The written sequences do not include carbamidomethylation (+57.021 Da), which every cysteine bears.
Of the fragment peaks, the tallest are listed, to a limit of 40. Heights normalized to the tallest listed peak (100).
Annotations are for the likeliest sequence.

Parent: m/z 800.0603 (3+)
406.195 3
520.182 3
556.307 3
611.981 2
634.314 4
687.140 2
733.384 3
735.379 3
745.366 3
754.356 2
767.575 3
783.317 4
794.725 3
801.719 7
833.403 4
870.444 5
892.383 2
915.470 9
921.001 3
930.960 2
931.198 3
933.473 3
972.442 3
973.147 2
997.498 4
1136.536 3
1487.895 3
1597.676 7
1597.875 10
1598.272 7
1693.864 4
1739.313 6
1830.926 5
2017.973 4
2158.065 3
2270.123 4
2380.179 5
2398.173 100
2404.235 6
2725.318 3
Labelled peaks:
634.314,y6
733.384,y7 +V
870.444,y8 +H
915.470,y17++
406.195,b3 +ELY
892.383,b7
833.403,b14++
933.473,b16++ +VT
2398.173,precursor
First choice: ELYYHGEPLNVNVHVTNNSAK [0.90]
Mods: none
Elemental formula: C106H160N30O34
Calculated mass: 2397.1713 Da
Precursor error: -5.1 ppm
Backbone bonds with an ion: 7 of 20
Order taken from the database: E1-Y3, H5-E7, P8-V13, N17-K21

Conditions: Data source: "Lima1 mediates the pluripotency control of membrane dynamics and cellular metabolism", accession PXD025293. The sample derives from Mus musculus. Sample conditions: treatment: proximity-dependent biotinylation of Lima1 interactors; extract: anti-biotin antibody enrichment of biotinylated peptides. The digesting enzyme was trypsin. Instrument used: timsTOF Pro. Charge deconvolution was applied to those fragments whose charge was readable.